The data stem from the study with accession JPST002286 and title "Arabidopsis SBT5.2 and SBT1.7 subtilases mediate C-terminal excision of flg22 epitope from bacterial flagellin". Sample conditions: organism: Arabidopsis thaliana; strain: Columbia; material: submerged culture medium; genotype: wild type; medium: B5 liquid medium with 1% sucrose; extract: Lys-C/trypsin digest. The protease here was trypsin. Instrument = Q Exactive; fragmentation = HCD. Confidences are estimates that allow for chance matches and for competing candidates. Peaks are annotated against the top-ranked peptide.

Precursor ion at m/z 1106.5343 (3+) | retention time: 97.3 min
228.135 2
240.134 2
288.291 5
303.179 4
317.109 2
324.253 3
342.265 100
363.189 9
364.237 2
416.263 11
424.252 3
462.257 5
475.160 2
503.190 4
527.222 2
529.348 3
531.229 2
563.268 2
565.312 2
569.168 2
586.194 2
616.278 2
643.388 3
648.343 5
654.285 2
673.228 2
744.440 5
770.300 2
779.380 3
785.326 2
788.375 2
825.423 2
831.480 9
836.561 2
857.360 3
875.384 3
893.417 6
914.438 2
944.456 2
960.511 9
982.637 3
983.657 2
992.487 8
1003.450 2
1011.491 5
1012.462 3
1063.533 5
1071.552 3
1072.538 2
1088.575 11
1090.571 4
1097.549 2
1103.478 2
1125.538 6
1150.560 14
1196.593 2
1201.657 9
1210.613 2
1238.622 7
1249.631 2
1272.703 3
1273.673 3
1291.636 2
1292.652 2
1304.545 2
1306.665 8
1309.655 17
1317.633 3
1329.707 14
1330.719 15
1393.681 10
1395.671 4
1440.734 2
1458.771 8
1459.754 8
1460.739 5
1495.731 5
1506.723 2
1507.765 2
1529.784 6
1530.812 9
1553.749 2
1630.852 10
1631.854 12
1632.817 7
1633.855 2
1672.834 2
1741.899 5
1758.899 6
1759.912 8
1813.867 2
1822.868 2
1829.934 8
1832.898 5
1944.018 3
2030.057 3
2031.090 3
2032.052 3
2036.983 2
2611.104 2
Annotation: {"363.189": "y(3) +SEK", "462.257": "y(4) +V", "648.343": "y(5) +W", "779.380": "y(6) +M", "893.417": "y(7) +N", "992.487": "y(8) +V", "1063.533": "y(9) +A", "1150.560": "y(10) +S", "1249.631": "y(11) +V", "1306.665": "y(12) +G", "1393.681": "y(13) +S", "1822.868": "y(18)", "364.237": "b(3) +LIH", "565.312": "b(6) +SGG", "825.423": "b(8) +PY", "1011.491": "b(10) +GE", "1125.538": "b(11) +N", "563.268": "b(11)(2+)", "1238.622": "b(12) +L", "1309.655": "b(13) +A", "1495.731": "b(14) +W", "1291.636": "b(13)-18", "317.109": "int. GSGD"}
Match: LIHSGGPYGENLAWGSGDLSGVSAVNMWVSEK
Assignment confidence: 0.99
Modifications: none
Chemical formula: C147H221N39O47S
Intensity explained: 24%
Order taken from the database: L1-H3, S4-G6, P7-Y8, G9-E10, G15-L19, S30-K32